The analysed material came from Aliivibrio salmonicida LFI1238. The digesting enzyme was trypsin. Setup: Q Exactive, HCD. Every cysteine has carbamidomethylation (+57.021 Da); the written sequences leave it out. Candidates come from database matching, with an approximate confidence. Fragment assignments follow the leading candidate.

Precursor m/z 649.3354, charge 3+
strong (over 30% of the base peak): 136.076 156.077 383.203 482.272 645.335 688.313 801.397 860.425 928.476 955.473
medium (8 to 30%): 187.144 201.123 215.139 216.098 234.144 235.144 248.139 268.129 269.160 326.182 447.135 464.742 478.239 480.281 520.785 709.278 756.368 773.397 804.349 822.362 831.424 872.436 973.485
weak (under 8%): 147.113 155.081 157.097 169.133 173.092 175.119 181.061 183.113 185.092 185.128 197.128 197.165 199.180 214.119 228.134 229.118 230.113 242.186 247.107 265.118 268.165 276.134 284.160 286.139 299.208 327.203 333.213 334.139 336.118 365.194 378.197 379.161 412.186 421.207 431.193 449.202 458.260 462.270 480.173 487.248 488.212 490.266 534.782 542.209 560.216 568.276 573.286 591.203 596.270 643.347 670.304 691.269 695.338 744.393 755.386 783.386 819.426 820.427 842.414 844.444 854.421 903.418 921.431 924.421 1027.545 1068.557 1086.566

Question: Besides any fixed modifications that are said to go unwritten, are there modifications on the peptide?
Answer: No reportable modification.

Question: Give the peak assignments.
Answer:
156.08 → y1
269.16 → y2
326.18 → y3
383.20 → y4
482.27 → y5
645.34 → y6
773.40 → y7
860.43 → y8
242.19 → b2
458.26 → b4
573.29 → b5
688.31 → b6
801.40 → b7
872.44 → b8
973.49 → b9
487.25 → b9^2
1086.57 → b10
365.19 → y4-H2O
756.37 → y7-NH3
842.41 → y8-H2O
670.30 → b6-H2O
783.39 → b7-H2O
854.42 → b8-H2O
955.47 → b9-H2O
478.24 → b9-H2O^2
1068.56 → b10-H2O
534.78 → b10-H2O^2
844.44 → a8
155.08 → internal-AT-H2O
157.10 → internal-VG
173.09 → internal-AT
183.11 → internal-LS-H2O
185.13 → internal-IA
187.14 → internal-LT-CO
197.13 → internal-LT-H2O
201.12 → internal-LS
214.12 → internal-VGG
215.14 → internal-LT
216.10 → internal-SQ
228.13 → internal-GGL
229.12 → internal-DI
327.20 → internal-VGGL
379.16 → internal-SQY
447.14 → internal-TDDD
136.08 → immonium Y

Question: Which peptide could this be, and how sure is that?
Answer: KLTDDDIATLSQYVGGLH
Confidence: firm
Probable second peptide in the scan: TQGSGYDLVVPSTYFVSK (3+, m/z 650.00): y1 147.11, b2 230.11, y2 234.14, y3 333.21, y4 480.28, y5 643.35, b7 709.28, y6 744.39, b8 822.36, y7 831.42, b9 921.43, y8 928.48, y9 1027.55